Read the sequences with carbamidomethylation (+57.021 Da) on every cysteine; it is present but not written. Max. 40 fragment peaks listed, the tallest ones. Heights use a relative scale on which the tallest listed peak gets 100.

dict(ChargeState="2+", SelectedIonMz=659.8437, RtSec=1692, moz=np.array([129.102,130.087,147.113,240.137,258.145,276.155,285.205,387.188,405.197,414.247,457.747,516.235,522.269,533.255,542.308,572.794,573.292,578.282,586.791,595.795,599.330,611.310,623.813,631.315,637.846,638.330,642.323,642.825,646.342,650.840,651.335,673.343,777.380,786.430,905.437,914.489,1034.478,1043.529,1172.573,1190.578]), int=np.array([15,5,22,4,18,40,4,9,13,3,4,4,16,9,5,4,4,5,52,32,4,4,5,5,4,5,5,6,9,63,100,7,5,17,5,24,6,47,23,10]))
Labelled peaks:
129.102: y(1)-18
130.087: y(1)-17
147.113: y(1)
258.145: y(2)-18
276.155: y(2)
285.205: b(2)
387.188: y(3)-18
405.197: y(3)
414.247: b(3)
457.747: b(7)^2+
516.235: y(4)-17
522.269: b(8)^2+
533.255: y(4)
542.308: b(4)
578.282: b(9)-17^2+
586.791: b(9)^2+
595.795: y(9)^2+
646.342: y(5)
650.840: p-18^2+
651.335: p-17^2+
673.343: b(5)
777.380: y(6)
786.430: b(6)
905.437: y(7)
914.489: b(7)
1034.478: y(8)
1043.529: b(8)
1172.573: b(9)
1190.578: y(9)
Likeliest peptide: KREQMLQEEK
Confidence: 0.99
Other candidates: -
PTMs: none; Precursor error: +1.3 ppm; Matched intensity: 92%; Protein match: Pre-mRNA-splicing factor cwf15 (cwf15, P78794); Stretches of unproven order: none

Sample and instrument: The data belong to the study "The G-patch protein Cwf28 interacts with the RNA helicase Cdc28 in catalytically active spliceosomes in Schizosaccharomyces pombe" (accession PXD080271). Source organism: Schizosaccharomyces pombe. The sample: strain: h- cwf28-TAP::KanMX4; genotype: Cwf28 C-terminally TAP-tagged; material: tandem affinity purification eluate from cells; treatment: bait: Cwf28-TAP; medium: YE + 5S, 32 °C; extract: tandem affinity purification, tryptic digest. The peptides result from digestion with trypsin. For these measurements the instrument was LTQ Orbitrap Elite and fragmentation was done by HCD.